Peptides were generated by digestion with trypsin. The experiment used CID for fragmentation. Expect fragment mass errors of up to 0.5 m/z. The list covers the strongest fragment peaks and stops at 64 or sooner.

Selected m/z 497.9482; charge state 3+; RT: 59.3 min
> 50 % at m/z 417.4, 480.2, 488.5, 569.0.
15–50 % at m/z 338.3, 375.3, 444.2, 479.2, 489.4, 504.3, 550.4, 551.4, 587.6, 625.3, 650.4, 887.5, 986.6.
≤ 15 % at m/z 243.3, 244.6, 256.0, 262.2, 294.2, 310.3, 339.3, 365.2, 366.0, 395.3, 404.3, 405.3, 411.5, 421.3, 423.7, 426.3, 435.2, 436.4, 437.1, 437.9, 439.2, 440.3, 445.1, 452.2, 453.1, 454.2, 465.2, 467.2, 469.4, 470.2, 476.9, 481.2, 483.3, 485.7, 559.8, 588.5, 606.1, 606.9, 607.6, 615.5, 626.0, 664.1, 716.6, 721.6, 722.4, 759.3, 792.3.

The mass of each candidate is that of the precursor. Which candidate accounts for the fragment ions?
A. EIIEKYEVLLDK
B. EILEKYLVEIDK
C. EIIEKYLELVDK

The answer is A.

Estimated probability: 0.99
Peak labels:
243.3,b2
262.2,y2
338.3,b3-H2O
375.3,y3
417.4,y10^3
488.5,y4
489.4,y4 isotope
504.3,y8^2
550.4,b9-H2O^2
559.8,b9^2
569.0,y9^2
587.6,y5
588.5,y5 isotope
625.3,y10^2
716.6,y6